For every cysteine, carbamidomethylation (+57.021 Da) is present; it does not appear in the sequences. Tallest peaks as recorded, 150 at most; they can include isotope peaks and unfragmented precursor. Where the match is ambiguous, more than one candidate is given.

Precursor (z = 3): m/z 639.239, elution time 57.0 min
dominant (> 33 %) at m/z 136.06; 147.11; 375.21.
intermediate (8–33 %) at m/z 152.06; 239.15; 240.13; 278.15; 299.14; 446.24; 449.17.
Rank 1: QKADGDDS[Phospho]DDDNNAPMK - 90%
Mods: phosphorylation on S8
Formula: C70H111N22O37PS
Monoisotopic mass: 1914.6939 Da
Share of listed intensity explained: 66%
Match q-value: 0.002
Neutral mass: 1914.695 Da
Order taken from the database: Q1-N13
Fragment assignments: 147.11 (y1 +K) | 278.15 (y2 +M) | 375.21 (y3 +P) | 446.24 (y4 +A) | 239.15 (b2-H2O) | 240.13 (b2-NH3) | 299.14 (b6-H2O++)

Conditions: Material from Caenorhabditis elegans was analysed. Cleaved with trypsin. Fragmentation by HCD; spectra measured on Q Exactive HF.